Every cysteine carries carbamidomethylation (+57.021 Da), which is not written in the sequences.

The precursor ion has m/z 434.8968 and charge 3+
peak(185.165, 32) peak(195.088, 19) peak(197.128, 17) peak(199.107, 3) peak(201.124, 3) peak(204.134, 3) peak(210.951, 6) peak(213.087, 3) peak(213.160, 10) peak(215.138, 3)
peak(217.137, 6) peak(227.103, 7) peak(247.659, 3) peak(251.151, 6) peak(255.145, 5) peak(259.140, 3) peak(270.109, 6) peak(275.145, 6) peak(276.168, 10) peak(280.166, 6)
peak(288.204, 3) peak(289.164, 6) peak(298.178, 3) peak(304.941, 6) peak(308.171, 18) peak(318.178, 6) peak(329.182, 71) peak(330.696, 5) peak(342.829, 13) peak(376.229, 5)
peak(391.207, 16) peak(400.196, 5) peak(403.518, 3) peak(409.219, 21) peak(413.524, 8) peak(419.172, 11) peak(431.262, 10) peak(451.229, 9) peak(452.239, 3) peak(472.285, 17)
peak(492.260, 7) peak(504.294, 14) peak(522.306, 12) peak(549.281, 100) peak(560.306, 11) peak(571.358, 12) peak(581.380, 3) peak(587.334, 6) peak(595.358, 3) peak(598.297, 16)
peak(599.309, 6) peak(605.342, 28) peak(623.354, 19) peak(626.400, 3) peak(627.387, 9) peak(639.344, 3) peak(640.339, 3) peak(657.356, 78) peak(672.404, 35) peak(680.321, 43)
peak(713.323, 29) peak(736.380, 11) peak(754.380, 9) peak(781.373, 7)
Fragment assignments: 195.088 (b2) | 197.128 (int LT-H2O) | 215.138 (int LT) | 251.151 (int HL) | 259.140 (y2-NH3) | 275.145 (y4(2+)) | 276.168 (y2) | 308.171 (b3) | 391.207 (b4-H2O) | 409.219 (b4) | 419.172 (y3-NH3) | 504.294 (b5-H2O) | 522.306 (b5) | 549.281 (y4) | 595.358 (a6) | 605.342 (b6-H2O) | 623.354 (b6) | 680.321 (y5) | 736.380 (b7-H2O) | 754.380 (b7) | 781.373 (y6)
Best hit: GHLTLTMLCTR (99%)
Mods: only the fixed ones | Elemental formula: C54H95N17O16S2 | Calculated mass: 1301.6584 Da | Explained intensity: 43% | Source protein: Serine protease 57 (PRSS57, Q6UWY2) | Location: 194-204 | Species: Homo sapiens | Order not shown by the fragments: G1-H2, L8-C9, T10-R11

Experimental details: Sample: Homo sapiens. Sample details: material: exosomes (extracellular vesicles) from AML blasts; clinical group: acute myeloid leukemia; method: LC-MS/MS, Q Exactive. The digestion used trypsin. The fragmentation method was HCD.